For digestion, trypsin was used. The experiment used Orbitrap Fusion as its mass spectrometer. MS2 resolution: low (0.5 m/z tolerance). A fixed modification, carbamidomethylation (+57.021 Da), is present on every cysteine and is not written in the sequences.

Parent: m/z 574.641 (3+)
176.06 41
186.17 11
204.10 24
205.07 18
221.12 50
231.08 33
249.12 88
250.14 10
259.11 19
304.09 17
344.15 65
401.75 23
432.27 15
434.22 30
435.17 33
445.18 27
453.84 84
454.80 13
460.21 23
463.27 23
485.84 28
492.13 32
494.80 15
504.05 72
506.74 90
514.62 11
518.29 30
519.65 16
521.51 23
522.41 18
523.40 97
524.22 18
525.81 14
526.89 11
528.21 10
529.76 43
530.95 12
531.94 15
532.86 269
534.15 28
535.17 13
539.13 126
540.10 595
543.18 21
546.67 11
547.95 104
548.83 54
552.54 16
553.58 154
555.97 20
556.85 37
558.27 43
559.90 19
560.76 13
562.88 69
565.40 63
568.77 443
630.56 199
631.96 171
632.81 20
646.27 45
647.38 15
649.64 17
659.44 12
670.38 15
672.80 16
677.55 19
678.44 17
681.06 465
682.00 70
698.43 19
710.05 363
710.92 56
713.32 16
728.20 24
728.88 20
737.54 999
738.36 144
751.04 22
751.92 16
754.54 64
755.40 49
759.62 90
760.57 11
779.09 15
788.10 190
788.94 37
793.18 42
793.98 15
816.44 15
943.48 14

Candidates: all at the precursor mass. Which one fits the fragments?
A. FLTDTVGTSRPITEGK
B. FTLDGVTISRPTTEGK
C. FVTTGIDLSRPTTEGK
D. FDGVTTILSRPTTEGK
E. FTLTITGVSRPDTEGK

Option E: FTLTITGVSRPDTEGK.

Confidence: very strong, 99%
Fragment annotation: 204.10 is y2 | 221.12 is a2 | 231.08 is b2-H2O | 249.12 is b2 | 434.22 is y4 | 463.27 is b4 | 523.40 is y10++ | 539.13 is b10++ | 558.27 is b5-H2O | 568.77 is precursor-H2O+++ | 630.56 is y12++ | 646.27 is y6 | 647.38 is y6 isotope | 681.06 is y13++ | 737.54 is y14++ | 788.10 is y15++